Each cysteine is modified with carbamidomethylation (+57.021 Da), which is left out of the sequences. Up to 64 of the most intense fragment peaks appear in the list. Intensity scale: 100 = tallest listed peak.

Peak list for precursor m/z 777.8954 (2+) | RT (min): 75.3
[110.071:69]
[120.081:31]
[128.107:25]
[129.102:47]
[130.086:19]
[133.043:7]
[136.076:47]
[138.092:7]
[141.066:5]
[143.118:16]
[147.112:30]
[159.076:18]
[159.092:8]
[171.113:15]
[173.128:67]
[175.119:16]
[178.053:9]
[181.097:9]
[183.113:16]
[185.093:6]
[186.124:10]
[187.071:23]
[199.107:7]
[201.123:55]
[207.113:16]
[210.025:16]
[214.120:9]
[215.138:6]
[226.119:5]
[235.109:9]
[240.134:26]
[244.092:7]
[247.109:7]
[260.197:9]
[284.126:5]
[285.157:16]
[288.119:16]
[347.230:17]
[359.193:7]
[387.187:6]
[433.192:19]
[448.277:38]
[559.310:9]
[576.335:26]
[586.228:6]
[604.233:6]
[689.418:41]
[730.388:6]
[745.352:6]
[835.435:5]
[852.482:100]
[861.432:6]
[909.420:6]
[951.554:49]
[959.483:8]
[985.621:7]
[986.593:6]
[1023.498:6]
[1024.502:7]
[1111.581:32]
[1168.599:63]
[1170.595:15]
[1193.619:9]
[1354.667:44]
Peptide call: VTGEGCVYLQTSLK (prob. 99%)
Modifications: only the fixed ones
Share of listed intensity explained: 66%
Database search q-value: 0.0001
Precursor neutral mass: 1553.776 Da
Residues whose order the peaks leave open: V1-T2, G3-E4
Marked peaks: 147.112 -> y1+, 260.197 -> y2+, 347.230 -> y3+, 448.277 -> y4+, 576.335 -> y5+, 689.418 -> y6+, 852.482 -> y7+, 951.554 -> y8+, 1111.581 -> y9+, 1168.599 -> y10+, 1354.667 -> y12+, 201.123 -> b2+, 387.187 -> b4+, 604.233 -> b6+, 129.102 -> y1-H2O+, 130.086 -> y1-NH3+, 559.310 -> y5-NH3+, 183.113 -> b2-H2O+, 240.134 -> b3-H2O+, 586.228 -> b6-H2O+, 173.128 -> a2+, 359.193 -> a4+, 141.066 -> internal TG-H2O, 159.076 -> internal TG, 187.071 -> internal GE, 244.092 -> internal GEG, 288.119 -> internal TGE, 133.043 -> immonium C(cam), 136.076 -> immonium Y

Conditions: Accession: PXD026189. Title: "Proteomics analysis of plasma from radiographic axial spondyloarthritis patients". Biological source: Homo sapiens. Sample conditions: material: depleted plasma; time: baseline; treatment: none (pre-treatment); clinical group: axial spondyloarthritis, responder. Cleavage enzyme: trypsin. The experiment used Q Exactive HF as its mass spectrometer.